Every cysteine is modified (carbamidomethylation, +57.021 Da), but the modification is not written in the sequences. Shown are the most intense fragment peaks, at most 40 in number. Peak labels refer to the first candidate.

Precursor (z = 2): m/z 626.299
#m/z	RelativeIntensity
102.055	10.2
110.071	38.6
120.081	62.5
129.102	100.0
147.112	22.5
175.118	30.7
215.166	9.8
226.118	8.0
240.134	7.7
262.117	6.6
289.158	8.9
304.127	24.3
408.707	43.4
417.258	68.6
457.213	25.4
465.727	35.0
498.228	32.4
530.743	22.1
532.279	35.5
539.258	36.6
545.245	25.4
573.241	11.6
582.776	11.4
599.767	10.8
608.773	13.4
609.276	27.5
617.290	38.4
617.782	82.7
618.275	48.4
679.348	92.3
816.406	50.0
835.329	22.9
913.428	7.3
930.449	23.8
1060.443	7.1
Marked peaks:
* 175.12 = y1+
* 289.16 = y2+
* 417.26 = y3+
* 532.28 = y4+
* 679.35 = y5+
* 816.41 = y6+
* 408.71 = y6++
* 930.45 = y7+
* 465.73 = y7++
* 539.26 = y8++
* 582.78 = y9++
* 573.24 = b5+
* 835.33 = b7+
* 913.43 = y7-NH3+
* 457.21 = y7-NH3++
* 530.74 = y8-NH3++
* 304.13 = b3-H2O+
* 1060.44 = b9-NH3+
* 545.25 = a5+
* 617.29 = parent-H2O++
* 617.78 = parent-NH3++
* 262.12 = FN internal
* 110.07 = imm H
* 120.08 = imm F
Candidates:
* SSFNHFDKNR: high, 99%
Modifications: none
Formula: C54H78N18O17
Calculated monoisotopic mass: 1250.5792 Da
Bonds covered: 9 of 9
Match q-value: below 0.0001
Measured neutral mass: 1250.583 Da

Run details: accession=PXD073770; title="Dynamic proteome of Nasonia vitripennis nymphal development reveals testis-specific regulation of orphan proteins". The sample was obtained from Nasonia vitripennis. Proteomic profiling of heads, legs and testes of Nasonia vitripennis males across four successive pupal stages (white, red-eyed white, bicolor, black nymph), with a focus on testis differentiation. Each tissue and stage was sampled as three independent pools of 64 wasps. The proteins underwent trypsin digestion. The instrument in this experiment was Q Exactive HF.